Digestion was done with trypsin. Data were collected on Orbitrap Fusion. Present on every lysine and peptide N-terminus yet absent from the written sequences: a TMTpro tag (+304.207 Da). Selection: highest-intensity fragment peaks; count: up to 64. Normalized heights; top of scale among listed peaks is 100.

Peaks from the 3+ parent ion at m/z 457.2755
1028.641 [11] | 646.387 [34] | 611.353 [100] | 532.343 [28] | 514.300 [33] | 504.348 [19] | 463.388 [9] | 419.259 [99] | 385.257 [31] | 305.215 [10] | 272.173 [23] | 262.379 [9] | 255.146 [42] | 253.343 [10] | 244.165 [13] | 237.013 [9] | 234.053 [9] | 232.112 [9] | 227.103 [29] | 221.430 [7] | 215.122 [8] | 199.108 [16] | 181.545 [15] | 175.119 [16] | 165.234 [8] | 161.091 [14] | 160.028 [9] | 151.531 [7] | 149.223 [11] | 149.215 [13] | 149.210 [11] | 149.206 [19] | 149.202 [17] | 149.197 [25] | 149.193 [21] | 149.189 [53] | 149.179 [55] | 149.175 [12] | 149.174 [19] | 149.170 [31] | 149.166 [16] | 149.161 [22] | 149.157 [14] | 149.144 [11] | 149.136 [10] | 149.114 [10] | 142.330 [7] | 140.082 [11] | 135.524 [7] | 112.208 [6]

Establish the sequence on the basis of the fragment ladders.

The 3+ precursor at m/z 457.2755 corresponds to a neutral mass of 1368.805 Da.

From a start of water plus a proton (19.018), the y ions read from the C-terminal end:
y1 175.119: +156.101 = R
y2 272.173: +97.054 = P
y3 385.257: +113.084 = L/I
y4 514.300: +129.043 = E
y5 611.353: +97.053 = P
From the end of the y ladder to the whole peptide (MH+): 758.46 = residues left unassigned

b series, reading in from the N-terminus, initial value a proton (1.007):
b1 419.259: +418.252 = N with the terminal +304.21
b2 532.343: +113.084 = L/I
b3 646.387: +114.044 = N

From b 646.387, y 611.353 and the neutral mass: 113.08 = L/I

Peptide match NINLPEIPR; calc. mass 1368.805 Da. Telling L from I takes more than these masses.

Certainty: very strong, 99%
Explained peaks:
* 175.119 = y1
* 199.108 = int. PE-28
* 227.103 = int. PE
* 255.146 = y2-17
* 272.173 = y2
* 305.215 = intact tag
* 385.257 = y3
* 419.259 = b1
* 504.348 = a2
* 514.300 = y4
* 532.343 = b2
* 611.353 = y5
* 646.387 = b3